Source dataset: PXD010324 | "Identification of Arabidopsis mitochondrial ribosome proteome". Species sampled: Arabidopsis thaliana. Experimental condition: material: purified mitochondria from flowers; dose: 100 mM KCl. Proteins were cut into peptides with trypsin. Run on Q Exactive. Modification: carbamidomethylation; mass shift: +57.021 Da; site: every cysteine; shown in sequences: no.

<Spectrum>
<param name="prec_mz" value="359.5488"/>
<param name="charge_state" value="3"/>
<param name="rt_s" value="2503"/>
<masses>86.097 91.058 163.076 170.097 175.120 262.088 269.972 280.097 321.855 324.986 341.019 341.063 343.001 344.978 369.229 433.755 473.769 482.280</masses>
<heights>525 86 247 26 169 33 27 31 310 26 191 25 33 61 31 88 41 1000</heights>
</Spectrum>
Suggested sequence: IPERVVHAR
Reliability: probable, 95%
Next best: -
Mass error: -0.5 ppm
Bonds covered: 5 of 8
Precursor neutral mass: 1075.625 Da
Explained peaks:
175.120	y1
482.280	y4
369.229	y6++
433.755	y7++
321.855	y8+++
473.769	y8-NH3++
86.097	imm L/I